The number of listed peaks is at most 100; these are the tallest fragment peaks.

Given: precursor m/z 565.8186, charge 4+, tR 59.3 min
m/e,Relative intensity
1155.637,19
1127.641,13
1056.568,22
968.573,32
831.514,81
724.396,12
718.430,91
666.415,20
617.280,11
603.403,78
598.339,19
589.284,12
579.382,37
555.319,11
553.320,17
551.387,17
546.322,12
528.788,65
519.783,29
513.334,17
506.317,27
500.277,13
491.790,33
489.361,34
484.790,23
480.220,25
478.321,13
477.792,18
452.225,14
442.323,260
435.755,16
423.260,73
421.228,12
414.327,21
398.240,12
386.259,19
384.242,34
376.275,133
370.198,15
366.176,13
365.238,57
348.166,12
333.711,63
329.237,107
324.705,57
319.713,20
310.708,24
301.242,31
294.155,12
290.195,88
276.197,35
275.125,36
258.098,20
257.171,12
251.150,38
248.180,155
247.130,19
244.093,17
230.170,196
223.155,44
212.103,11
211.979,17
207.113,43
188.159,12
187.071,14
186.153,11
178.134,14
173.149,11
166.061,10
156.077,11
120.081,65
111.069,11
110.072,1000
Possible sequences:
#1 [+229.1629]-VLHSFGEGVHHLDNLK[+229.1629]	0.99
PTMs: a TMT 6/10/11-plex tag on the N-terminus and a TMT 6/10/11-plex tag on K16
Chemical formula: C97[13C]8H164N26[15N]2O27
Calculated monoisotopic mass: 2259.2530 Da
Error: -3.4 ppm
Intensity explained: 78%
Backbone bonds with an ion: 15 of 15
Observed mass: 2259.245 Da
Order not fixed by the main ion series: none
Assignments: 376.28: y1 +K[+229.1629]; 489.36: y2 +L; 603.40: y3 +N; 718.43: y4 +D; 831.51: y5 +L; 968.57: y6 +H; 484.79: y6++; 553.32: y7++ +H; 724.40: y11++; 421.23: y13++++ +SF; 329.24: b1 +[+229.1629]-V; 442.32: b2 +L; 579.38: b3 +H; 290.20: b3++; 666.42: b4 +S; 333.71: b4++; 435.76: b6++ +FG; 500.28: b7++ +E; 1056.57: b8 +G; 528.79: b8++; 1155.64: b9 +V; 324.71: b4-H2O++; 398.24: b5-H2O++; 519.78: b8-H2O++; 301.24: a1; 414.33: a2; 551.39: a3; 1127.64: a9; 187.07: int. GE; 223.16: int. LH-CO; 244.09: int. GEG; 247.13: int. HH-CO; 251.15: int. LH; 275.13: int. HH; 294.16: int. GVH; 366.18: int. HLD; 480.22: int. HLDN; 110.07: immonium H; 120.08: immonium F; 230.17: intact tag

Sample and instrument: The sample derives from Equus caballus. The protease used was trypsin. The mass spectrometer used for acquisition was Q Exactive HF.